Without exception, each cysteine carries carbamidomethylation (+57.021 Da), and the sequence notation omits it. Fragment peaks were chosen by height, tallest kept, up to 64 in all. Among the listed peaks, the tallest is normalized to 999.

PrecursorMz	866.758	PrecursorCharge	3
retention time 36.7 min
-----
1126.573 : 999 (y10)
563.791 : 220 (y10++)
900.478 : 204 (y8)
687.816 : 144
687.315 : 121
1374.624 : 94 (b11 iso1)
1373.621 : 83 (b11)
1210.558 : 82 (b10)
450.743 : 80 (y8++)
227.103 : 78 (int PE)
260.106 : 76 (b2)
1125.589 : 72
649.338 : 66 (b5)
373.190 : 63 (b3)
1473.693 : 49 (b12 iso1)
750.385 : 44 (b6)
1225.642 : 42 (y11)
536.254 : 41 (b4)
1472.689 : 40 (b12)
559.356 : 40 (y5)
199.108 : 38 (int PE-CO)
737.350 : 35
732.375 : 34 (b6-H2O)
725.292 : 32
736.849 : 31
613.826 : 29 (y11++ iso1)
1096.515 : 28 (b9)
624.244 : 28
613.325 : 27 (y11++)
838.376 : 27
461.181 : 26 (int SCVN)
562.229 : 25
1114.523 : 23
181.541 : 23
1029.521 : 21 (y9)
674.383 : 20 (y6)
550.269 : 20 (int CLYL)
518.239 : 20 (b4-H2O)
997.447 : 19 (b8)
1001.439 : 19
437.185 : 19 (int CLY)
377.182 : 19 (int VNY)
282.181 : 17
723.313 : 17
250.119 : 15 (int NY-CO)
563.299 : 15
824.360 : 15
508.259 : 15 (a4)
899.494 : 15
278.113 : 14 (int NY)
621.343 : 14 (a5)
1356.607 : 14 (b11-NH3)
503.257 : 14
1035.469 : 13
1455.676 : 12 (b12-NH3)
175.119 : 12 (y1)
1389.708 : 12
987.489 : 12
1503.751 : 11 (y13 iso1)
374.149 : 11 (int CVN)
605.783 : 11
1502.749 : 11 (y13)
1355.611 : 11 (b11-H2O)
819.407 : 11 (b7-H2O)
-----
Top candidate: VCLYLTSCVNYVPEPEN[Deamidated]SALLR, probability 99%
Mods: deamidation on N17; Explained intensity: 79%; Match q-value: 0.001; Protein: 26S proteasome non-ATPase regulatory subunit 2 (PSMD2, Q13200); Location: 229-250; Species: Homo sapiens

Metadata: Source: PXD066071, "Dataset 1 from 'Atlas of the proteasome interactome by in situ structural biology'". The sample comes from Homo sapiens. Protein cleavage by trypsin. Data acquired on Orbitrap Eclipse.